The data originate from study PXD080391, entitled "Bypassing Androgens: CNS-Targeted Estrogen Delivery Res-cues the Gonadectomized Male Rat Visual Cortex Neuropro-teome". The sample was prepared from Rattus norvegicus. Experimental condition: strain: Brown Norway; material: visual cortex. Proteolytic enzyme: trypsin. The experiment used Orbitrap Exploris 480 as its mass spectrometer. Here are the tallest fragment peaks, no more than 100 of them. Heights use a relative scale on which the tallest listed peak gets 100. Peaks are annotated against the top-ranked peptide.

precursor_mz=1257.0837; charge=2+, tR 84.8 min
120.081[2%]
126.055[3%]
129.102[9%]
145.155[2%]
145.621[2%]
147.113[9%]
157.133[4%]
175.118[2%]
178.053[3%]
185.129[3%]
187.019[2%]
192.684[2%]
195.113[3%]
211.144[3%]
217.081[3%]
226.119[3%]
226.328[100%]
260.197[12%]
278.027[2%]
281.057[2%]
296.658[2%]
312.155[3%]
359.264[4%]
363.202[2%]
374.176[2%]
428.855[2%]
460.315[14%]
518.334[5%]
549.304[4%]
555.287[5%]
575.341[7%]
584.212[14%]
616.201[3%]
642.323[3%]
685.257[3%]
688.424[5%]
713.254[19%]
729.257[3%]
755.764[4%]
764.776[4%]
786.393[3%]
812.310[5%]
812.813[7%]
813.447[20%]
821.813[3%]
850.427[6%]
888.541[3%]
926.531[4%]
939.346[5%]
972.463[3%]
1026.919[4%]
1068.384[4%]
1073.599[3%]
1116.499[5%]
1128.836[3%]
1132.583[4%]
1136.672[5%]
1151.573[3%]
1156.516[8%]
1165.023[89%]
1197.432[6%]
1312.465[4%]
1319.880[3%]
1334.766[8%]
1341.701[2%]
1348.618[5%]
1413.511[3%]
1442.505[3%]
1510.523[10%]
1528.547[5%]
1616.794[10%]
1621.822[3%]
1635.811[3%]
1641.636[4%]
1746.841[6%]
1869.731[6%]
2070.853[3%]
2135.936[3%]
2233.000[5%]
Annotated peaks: 147.113 y1 | 260.197 y2 | 359.264 y3 | 460.315 y4 | 575.341 y5 | 688.424 y6 | 888.541 y8 | 1616.794 y14 | 1116.499 y20²⁺ | 1165.023 y21²⁺ | 185.129 b2 | 129.102 y1-H2O | 1156.516 y21-NH3²⁺ | 157.133 a2 | 584.212 int PPGC(cam)GD | 616.201 int PGC(cam)GDE | 729.257 int PEEEDE
Sequence: AIPPGC(cam)GDEPEEEDESILDTVIK (strong)
Theoretical neutral mass: 2512.1527 Da; Error: +0.1 ppm; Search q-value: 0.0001; Protein's organism: Rattus norvegicus; Order not fixed by the main ion series: A1-I2, P4-E9, P10-E15, S16-I17